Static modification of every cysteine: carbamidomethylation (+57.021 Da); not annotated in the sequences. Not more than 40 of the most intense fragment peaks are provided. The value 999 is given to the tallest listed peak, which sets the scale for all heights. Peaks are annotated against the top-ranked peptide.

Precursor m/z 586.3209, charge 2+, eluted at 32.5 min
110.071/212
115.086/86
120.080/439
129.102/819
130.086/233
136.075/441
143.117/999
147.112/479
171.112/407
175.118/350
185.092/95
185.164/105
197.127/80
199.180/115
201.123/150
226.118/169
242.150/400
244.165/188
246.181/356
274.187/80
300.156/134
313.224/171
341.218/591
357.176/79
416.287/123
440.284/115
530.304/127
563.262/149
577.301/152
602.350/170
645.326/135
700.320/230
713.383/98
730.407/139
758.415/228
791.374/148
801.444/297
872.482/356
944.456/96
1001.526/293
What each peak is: 147.112 is y1 +K, 246.181 is y2 +V, 602.350 is y5 +QDL, 730.407 is y6 +Q, 801.444 is y7 +A, 872.482 is y8 +A, 1001.526 is y9 +E, 171.112 is b2 +GI, 300.156 is b3 +E, 129.102 is y1-H2O, 130.086 is y1-NH3, 713.383 is y6-NH3, 143.117 is a2, 357.176 is int(QDL)
Best match: GIEAAQQDLVK, probability 0.99
Elemental formula: C50H86N14O18
Monoisotopic mass: 1170.6245 Da
Precursor mass error: +2.4 ppm
Share of listed intensity explained: 48%
Backbone bonds with an ion: 7 of 10

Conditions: Digestion was done with trypsin. Instrument for these spectra: Orbitrap Fusion Lumos.